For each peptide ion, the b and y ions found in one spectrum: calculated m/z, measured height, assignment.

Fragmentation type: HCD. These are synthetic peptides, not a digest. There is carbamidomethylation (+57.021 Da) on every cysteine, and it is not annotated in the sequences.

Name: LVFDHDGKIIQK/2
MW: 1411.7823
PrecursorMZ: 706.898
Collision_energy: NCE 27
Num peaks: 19
147.113 26 y1
213.160 34 b2
275.171 32 y2
388.255 20 y3
469.775 27 y8++
475.255 13 b4
527.288 21 y9++
600.822 100 y10++
612.314 17 b5
633.846 13 b11++
650.356 15 y11++
686.456 19 y6
727.341 19 b6
801.483 13 y7
938.542 32 y8
1053.569 16 y9
1138.625 44 b10
1200.637 26 y10
1266.684 15 b11

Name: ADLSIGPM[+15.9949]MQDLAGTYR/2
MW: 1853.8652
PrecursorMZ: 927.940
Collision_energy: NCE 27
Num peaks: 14
175.119 13 y1
300.155 25 b3
387.187 33 b4
496.251 28 y4
557.293 16 b6
649.797 20 y11++
678.308 50 y12++
680.373 21 y6
734.850 20 y13++
795.400 13 y7
923.458 17 y8
1054.499 20 y9
1298.587 39 y11
1355.608 100 y12

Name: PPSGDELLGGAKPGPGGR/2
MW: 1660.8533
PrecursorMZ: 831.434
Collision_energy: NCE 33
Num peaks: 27
175.119 6 y1
195.113 4 b2
232.140 3 y2
282.145 7 b3
386.215 5 y4
443.236 6 y5
454.193 22 b5
540.289 67 y6
583.236 14 b6
604.841 5 y13++
690.865 3 y15++
696.320 15 b7
734.381 12 y16++
782.908 100 y17++
796.442 15 y9
809.404 14 b8
853.464 68 y10
923.447 3 b10
966.548 44 y11
994.484 3 b11
1079.632 21 y12
1122.579 16 b12
1208.675 16 y13
1323.702 5 y14
1380.723 6 y15
1467.755 20 y16
1564.808 14 y17

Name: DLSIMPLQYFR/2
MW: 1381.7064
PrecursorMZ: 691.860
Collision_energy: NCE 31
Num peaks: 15
175.119 4 y1
229.118 17 b2
316.150 19 b3
322.187 2 y2
412.227 12 y6++
429.234 4 b4
477.747 6 y7++
485.251 4 y3
560.275 1 b5
613.309 5 y4
726.393 4 y5
823.446 100 y6
954.487 50 y7
1067.571 11 y8
1154.603 16 y9

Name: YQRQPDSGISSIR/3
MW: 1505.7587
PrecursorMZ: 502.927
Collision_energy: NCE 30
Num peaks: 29
175.119 12 y1
224.619 1 b3++
231.637 3 y4++
288.179 2 y5++
288.648 6 b4++
292.129 7 b2
337.174 2 b5++
360.206 1 y7++
375.235 13 y3
394.688 14 b6++
438.204 4 b7++
448.230 7 b3
462.267 100 y4
466.246 7 y9++
466.715 8 b8++
523.257 1 b9++
566.773 1 b10++
575.351 14 y5
576.289 17 b4
608.326 43 y11++
632.373 26 y6
672.355 29 y12++
719.405 34 y7
788.369 8 b6
834.432 6 y8
875.401 3 b7
931.484 3 y9
932.422 19 b8
1045.506 1 b9

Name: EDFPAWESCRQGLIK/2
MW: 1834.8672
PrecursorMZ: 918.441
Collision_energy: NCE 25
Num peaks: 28
147.113 8 y1
245.077 7 b2
260.197 10 y2
373.281 1 y3
392.145 4 b3
430.302 3 y4
489.198 2 b4
560.235 5 b5
638.827 6 y10++
722.872 65 y12++
732.304 4 b12++
746.314 4 b6
788.846 10 b13++
796.406 100 y13++
845.388 4 b14++
853.920 11 y14++
874.493 2 y7
875.357 3 b7
961.525 13 y8
1090.567 12 y9
1276.647 11 y10
1278.521 2 b10
1347.684 6 y11
1406.579 3 b11
1444.737 9 y12
1463.601 2 b12
1576.685 9 b13
1689.769 7 b14

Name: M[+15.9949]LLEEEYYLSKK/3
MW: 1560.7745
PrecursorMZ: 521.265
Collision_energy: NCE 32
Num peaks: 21
147.113 17 y1
238.166 3 y4++
261.127 30 b2
275.208 24 y2
319.697 16 y5++
362.240 63 y3
374.211 27 b3
401.229 16 y6++
475.324 93 y4
503.253 12 b4
530.271 5 y8++
594.793 15 y9++
632.296 13 b5
638.387 100 y5
651.335 20 y10++
707.877 5 y11++
761.339 14 b6
801.451 38 y6
930.493 13 y7
1059.536 28 y8
1188.578 12 y9

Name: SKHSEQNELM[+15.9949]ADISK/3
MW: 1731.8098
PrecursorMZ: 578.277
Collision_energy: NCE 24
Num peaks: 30
147.113 10 y1
216.134 13 b2
234.145 18 y2
347.229 13 y3
349.167 3 b6++
353.193 3 b3
397.210 16 y7++
406.188 17 b7++
440.225 4 b4
462.256 7 y4
470.710 89 b8++
518.753 21 y9++
527.252 58 b9++
533.293 36 y5
569.268 18 b5
582.782 4 y10++
600.769 22 b10++
636.288 3 b11++
680.328 100 y6
690.819 2 y12++
693.801 31 b12++
697.326 12 b6
750.343 15 b13++
759.349 44 y13++
793.412 58 y7
793.859 10 b14++
811.369 3 b7
922.455 13 y8
940.412 18 b8
1036.498 4 y9

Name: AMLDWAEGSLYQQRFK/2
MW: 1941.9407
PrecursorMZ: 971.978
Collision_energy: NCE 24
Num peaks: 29
147.113 3 y1
203.085 14 b2
294.181 7 y2
316.169 6 b3
431.196 16 b4
450.282 12 y3
578.341 14 y4
617.275 13 b5
688.312 13 b6
706.399 19 y5
756.883 100 y12++
814.397 24 y13++
817.355 13 b7
825.391 3 b14++
869.463 25 y6
870.939 32 y14++
874.376 5 b8
898.925 5 b15++
936.459 14 y15++
982.547 12 y7
1069.579 15 y8
1074.492 4 b10
1126.600 49 y9
1255.643 31 y10
1326.680 43 y11
1512.759 10 y12
1627.786 7 y13
1649.774 4 b14
1740.870 4 y14

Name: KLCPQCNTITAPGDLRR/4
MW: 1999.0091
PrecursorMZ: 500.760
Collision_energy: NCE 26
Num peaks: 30
175.119 4 y1
222.656 13 y3++
242.186 2 b2
280.169 1 y4++
314.168 5 b5++
357.206 17 y6++
392.725 8 y7++
394.183 3 b6++
402.217 18 b3
443.249 74 y8++
444.304 2 y3
451.205 1 b7++
458.570 3 y12+++
499.791 37 y9++
501.256 100 y13+++
501.728 8 b8++
533.607 15 y14+++
550.315 20 y10++
586.951 3 y15+++
607.336 20 y11++
609.306 2 b16+++
627.328 12 b5
687.351 11 y12++
713.405 3 y6
751.381 2 y13++
784.442 2 y7
787.359 4 b6
901.402 3 b7
913.456 1 b16++
1002.450 3 b8

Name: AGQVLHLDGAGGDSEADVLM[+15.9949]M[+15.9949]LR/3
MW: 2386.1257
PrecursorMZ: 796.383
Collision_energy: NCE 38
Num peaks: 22
129.066 41 b2
175.119 100 y1
257.124 84 b3
288.203 29 y2
348.183 9 y5++
356.193 27 b4
435.238 37 y3
469.277 16 b5
582.274 71 y4
596.291 9 b13++
606.336 59 b6
695.358 78 y5
719.420 40 b7
794.426 30 y6
834.447 49 b8
891.468 44 b9
909.453 39 y7
962.505 48 b10
980.490 23 y8
1019.527 21 b11
1076.548 13 b12
1191.575 30 b13

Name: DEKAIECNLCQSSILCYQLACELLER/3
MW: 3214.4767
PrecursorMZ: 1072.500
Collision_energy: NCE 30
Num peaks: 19
175.119 37 y1
304.162 28 y2
373.172 8 b3
417.246 31 y3
444.209 11 b4
530.330 10 y4
537.250 9 b9++
557.293 31 b5
659.372 8 y5
686.336 10 b6
819.403 64 y6
846.366 10 b7
890.440 100 y7
1003.524 65 y8
1131.583 48 y9
1294.646 43 y10
1454.677 43 y11
1456.668 14 b24++
1567.761 28 y12